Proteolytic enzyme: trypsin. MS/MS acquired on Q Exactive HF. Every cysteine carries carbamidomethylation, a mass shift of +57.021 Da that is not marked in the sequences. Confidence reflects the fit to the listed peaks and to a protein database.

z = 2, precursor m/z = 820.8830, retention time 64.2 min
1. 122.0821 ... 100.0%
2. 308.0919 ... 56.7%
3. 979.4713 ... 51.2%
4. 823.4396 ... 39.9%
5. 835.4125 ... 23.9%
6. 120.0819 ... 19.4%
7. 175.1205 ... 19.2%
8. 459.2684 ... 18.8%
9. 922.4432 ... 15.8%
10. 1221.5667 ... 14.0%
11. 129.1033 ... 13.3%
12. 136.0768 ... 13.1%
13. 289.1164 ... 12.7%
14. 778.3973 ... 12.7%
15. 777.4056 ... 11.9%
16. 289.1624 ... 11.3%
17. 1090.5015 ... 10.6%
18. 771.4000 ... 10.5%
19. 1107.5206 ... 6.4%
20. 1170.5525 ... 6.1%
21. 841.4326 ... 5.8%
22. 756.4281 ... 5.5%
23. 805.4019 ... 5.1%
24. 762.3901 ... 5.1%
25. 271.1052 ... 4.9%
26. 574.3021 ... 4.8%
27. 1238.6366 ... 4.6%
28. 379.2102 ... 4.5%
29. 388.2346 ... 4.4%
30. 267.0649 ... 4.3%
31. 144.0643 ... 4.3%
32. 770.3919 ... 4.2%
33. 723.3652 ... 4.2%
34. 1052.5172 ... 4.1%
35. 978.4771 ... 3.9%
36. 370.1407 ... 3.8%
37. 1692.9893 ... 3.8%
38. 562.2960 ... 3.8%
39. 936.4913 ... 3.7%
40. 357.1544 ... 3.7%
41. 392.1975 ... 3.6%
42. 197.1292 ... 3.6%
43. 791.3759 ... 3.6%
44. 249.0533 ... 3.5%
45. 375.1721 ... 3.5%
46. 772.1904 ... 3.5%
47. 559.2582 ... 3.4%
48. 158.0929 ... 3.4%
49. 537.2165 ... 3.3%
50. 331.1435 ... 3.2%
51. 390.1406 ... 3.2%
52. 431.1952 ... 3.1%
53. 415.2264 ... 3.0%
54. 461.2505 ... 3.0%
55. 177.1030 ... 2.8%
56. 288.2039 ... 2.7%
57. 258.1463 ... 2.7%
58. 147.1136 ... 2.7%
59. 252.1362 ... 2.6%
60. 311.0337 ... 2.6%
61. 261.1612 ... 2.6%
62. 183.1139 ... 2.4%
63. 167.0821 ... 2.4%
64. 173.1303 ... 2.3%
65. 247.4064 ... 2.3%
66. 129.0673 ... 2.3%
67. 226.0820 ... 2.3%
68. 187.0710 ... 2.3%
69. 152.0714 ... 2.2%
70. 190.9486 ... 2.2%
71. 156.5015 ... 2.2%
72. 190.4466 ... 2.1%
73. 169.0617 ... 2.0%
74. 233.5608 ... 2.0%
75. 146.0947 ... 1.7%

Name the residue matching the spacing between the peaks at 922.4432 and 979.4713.
The gap equals 57.0281 and corresponds to glycine (G), which has a residue mass of 57.0215.

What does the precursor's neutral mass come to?
By the relation M = (m/z − 1.00728) × 2, M is 1639.751 Da.

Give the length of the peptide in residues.
Residues: 17.

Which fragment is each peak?
y1 at 175.1205 | y2 at 289.1624 | y3 at 388.2346 | y4 at 459.2684 | y5 at 574.3021 | y7 at 778.3973 | y8 at 835.4125 | y9 at 922.4432 | y10 at 979.4713 | y11 at 1107.5206 | y12 at 1221.5667 | b2 at 129.0673 | y1-NH3 at 158.0929 | y11-NH3 at 1090.5015 | imm. F at 120.0819

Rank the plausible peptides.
{"GASGFNQGSGGFDAVNR": "firm, 99%"}

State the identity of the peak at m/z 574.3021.
m/z 574.3021 is identified as y5, representing the last 5 residues (DAVNR), charge 1+.

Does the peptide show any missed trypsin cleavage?
Zero.

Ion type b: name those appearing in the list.
b2.